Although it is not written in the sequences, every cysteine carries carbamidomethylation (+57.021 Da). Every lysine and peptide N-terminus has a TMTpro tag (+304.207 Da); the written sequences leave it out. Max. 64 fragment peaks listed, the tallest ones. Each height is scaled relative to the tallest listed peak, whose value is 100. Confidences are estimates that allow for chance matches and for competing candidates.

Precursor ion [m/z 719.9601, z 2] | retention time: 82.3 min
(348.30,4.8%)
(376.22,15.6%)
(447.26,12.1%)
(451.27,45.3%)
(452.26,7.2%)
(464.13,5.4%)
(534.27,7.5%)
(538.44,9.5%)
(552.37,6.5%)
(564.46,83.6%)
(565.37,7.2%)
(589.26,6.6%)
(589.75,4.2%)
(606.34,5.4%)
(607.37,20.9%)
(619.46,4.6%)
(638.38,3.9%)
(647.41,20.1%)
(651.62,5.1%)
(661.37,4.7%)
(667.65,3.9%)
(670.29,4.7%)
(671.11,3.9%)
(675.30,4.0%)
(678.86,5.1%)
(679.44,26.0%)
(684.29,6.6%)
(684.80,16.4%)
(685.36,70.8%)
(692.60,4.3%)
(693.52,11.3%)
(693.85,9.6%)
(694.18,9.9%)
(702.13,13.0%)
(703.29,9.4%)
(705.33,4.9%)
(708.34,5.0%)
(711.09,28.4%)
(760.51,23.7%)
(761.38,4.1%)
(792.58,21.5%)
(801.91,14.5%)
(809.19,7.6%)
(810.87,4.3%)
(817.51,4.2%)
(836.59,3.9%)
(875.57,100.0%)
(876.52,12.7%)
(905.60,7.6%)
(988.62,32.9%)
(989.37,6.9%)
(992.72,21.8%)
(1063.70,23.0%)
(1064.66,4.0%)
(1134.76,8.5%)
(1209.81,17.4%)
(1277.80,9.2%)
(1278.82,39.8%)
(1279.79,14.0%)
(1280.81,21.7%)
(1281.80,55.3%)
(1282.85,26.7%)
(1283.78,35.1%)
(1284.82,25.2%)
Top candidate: AASLLDIK (near certain, 99%)
Modified residues: only the fixed ones; Calculated mass: 1437.9052 Da; Precursor mass error: +0.3 ppm; Bond coverage: 7 of 7; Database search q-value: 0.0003; Order taken from the database: none
Fragment assignments: 451.27 (y1); 564.46 (y2); 679.44 (y3); 792.58 (y4); 905.60 (y5); 992.72 (y6); 1063.70 (y7); 376.22 (b1); 447.26 (b2); 534.27 (b3); 647.41 (b4); 760.51 (b5); 875.57 (b6); 988.62 (b7); 661.37 (y3-H2O); 348.30 (a1); 619.46 (a4); 711.09 (precursor-H2O²⁺); 452.26 (y1 13C); 565.37 (y2 13C); 761.38 (b5 13C); 876.52 (b6 13C); 1064.66 (y7 13C)

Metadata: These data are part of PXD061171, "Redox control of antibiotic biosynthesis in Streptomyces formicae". Sample: Streptomyces formicae. Sample details: material: whole-cell biomass; medium: SFM agar; time: 5 days growth. The enzyme used for digestion was trypsin. Fragmentation by CID; spectra measured on Orbitrap Eclipse. Expect fragment mass errors of up to 0.5 m/z.